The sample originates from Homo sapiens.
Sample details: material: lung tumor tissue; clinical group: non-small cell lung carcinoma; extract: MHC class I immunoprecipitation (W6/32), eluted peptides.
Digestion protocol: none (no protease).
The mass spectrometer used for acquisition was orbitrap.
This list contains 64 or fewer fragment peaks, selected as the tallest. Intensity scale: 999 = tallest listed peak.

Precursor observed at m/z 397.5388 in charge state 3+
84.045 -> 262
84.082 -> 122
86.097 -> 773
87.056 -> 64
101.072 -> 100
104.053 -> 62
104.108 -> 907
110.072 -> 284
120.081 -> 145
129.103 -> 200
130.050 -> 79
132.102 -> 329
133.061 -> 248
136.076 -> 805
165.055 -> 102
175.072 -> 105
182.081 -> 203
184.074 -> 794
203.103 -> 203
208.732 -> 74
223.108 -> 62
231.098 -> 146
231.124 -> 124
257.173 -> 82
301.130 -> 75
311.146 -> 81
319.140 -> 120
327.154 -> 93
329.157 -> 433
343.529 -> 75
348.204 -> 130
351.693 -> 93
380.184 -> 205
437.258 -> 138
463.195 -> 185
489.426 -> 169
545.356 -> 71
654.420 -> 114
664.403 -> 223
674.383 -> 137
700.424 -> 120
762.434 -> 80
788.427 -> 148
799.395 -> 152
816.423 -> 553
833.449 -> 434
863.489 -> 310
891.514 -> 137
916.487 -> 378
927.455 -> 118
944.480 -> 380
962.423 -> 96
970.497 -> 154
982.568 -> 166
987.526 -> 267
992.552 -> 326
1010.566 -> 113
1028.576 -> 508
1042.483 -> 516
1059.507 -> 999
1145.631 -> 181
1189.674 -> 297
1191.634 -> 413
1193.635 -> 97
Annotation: 132.10: y1 | 351.69: b5++ | 816.42: b6 | 944.48: b7 | 1059.51: b8 | 799.40: b6-NH3 | 927.46: b7-NH3 | 1042.48: b8-NH3 | 788.43: a6 | 916.49: a7 | 84.05: imm. Q-NH3 | 86.10: imm. L/I | 87.06: imm. N | 101.07: imm. Q | 120.08: imm. F
Assignment: RRFNQNQDL
P(correct): 0.95
Other contenders: none close
Molecular formula: C49H79N19O16 | Theoretical neutral mass: 1189.5952 Da | Precursor error: -0.5 ppm | Bonds covered: 4 of 8 | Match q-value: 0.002 | Protein: E3 ubiquitin-protein ligase RNF213 (RNF213, Q63HN8) | Precursor neutral mass: 1189.595 Da